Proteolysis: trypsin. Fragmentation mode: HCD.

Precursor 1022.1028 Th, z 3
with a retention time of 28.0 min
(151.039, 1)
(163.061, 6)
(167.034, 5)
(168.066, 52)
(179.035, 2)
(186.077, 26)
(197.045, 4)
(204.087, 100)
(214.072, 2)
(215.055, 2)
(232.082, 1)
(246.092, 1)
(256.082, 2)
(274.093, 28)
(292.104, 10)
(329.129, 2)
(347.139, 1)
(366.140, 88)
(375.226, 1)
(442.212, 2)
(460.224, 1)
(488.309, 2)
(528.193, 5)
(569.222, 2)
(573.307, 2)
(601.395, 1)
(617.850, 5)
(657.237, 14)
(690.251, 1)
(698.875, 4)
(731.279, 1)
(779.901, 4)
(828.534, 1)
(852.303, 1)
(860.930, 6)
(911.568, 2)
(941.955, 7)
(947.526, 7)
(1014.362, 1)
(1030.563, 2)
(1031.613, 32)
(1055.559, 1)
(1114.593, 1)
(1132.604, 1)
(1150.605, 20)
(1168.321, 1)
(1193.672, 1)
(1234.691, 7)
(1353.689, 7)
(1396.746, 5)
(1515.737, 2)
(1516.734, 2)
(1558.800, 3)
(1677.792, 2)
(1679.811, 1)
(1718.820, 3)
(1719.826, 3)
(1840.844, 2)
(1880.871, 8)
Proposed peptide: N[Glycan:HexNAc5Hex5NeuAc1]MTLLVEK - 0.90
Precursor error: +4.7 ppm
Interpreted peaks:
375.23: y3
488.31: y4
601.40: y5
246.09: b2
347.14: b3
460.22: b4
573.31: b5
329.13: b3-H2O
442.21: b4-H2O
168.07: HexNAc-2H2O
186.08: HexNAc-H2O
204.09: HexNAc
274.09: NeuAc-H2O
292.10: NeuAc
366.14: HexHexNAc
528.19: Hex2HexNAc
657.24: HexHexNAcNeuAc
947.53: Y0
1150.61: Y1
1353.69: Y2
1515.74: Y3
1677.79: Y4
1516.73: Y3 iso1